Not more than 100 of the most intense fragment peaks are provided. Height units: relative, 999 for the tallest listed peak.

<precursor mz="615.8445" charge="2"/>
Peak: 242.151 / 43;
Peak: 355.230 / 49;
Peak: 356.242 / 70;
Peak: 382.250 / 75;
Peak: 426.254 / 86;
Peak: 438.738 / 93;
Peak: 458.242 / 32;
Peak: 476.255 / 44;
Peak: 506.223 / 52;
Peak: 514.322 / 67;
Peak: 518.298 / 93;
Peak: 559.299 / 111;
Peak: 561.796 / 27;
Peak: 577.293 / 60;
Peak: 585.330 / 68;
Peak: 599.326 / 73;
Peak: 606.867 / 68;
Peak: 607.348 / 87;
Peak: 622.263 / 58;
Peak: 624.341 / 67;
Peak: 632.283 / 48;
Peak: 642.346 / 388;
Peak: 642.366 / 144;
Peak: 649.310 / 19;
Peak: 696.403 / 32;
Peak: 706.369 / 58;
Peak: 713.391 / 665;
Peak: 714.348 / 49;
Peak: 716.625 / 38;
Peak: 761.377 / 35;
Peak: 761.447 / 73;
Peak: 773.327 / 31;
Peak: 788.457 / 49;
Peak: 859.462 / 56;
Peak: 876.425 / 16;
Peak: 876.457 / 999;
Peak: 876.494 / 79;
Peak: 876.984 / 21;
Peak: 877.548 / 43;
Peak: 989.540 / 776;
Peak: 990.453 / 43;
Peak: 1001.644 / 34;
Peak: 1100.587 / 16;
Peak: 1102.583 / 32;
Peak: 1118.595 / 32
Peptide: IQIYAGDVVPR - 99%
Modified residues: none; Elemental formula: C56H91N15O16; Theoretical neutral mass: 1229.6768 Da; Precursor mass error: -1.9 ppm; Matched intensity: 62%; Backbone bonds with an ion: 7 of 10; Measured neutral mass: 1229.674 Da; Order not fixed by the main ion series: V8-R11
Peak assignments:
| m/z | ion |
|---|---|
| 876.457 | y8 |
| 989.540 | y9 |
| 713.391 | y7 |
| 642.366 | y6 |
| 559.299 | y10++ |
| 438.738 | y8++ |
| 518.298 | b4 |
| 585.330 | y5 |
| 624.341 | y6-H2O |
| 355.230 | b3 |
| 242.151 | b2 |
| 761.377 | b7 |
| 1100.587 | y10-NH3 |

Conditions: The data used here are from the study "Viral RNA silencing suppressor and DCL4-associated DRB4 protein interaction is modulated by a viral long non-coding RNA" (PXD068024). Sample origin: Nicotiana benthamiana. Sample details: material: leaf; treatment: TurboID-EYFP-p14 (bait); extract: streptavidin enrichment of biotinylated proteins; dose: 200 µM biotin; time: 40 h post-infiltration plus 6 h biotin; method: timsTOF Pro 2, DDA. Digestion was done with trypsin.